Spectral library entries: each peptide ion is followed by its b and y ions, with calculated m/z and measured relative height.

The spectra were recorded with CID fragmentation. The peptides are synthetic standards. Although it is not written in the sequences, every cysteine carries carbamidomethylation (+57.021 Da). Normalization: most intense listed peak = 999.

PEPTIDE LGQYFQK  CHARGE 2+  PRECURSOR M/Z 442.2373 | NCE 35
{147.113, 150} y1+
{171.113, 270} b2+
{275.171, 120} y2+
{299.171, 310} b3+
{357.184, 480} y5++
{385.695, 50} y6++
{422.240, 400} y3+
{462.235, 120} b4+
{585.303, 999} y4+
{609.303, 100} b5+
{713.362, 669} y5+
{737.362, 250} b6+
{770.383, 849} y6+

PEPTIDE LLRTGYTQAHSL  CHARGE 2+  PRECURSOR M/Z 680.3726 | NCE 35
{219.134, 10} y2+
{328.672, 10} y6++
{356.193, 150} y3+
{383.277, 110} b3+
{403.232, 40} b7++
{410.203, 20} y7++
{427.230, 100} y4+
{438.714, 20} y8++
{484.324, 30} b4+
{489.238, 60} y9++
{502.780, 80} b9++
{541.346, 20} b5+
{555.289, 90} y5+
{567.289, 90} y10++
{571.309, 879} b10++
{614.825, 999} b11++
{623.831, 430} y11++
{656.336, 170} y6+
{704.409, 140} b6+
{805.457, 110} b7+
{819.400, 20} y7+
{876.421, 10} y8+
{933.515, 180} b8+
{977.469, 120} y9+
{1004.552, 480} b9+
{1141.611, 70} b10+
{1228.643, 20} b11+

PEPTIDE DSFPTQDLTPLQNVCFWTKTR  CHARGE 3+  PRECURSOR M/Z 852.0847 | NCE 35
{670.332, 24} y10++
{676.294, 24} b6+
{775.401, 195} y12++
{825.925, 219} y13++
{882.467, 146} y14++
{904.405, 24} b8+
{939.980, 244} y15++
{1004.009, 146} y16++
{1005.452, 49} b9+
{1054.533, 98} y17++
{1103.060, 999} y18++
{1176.594, 24} y19++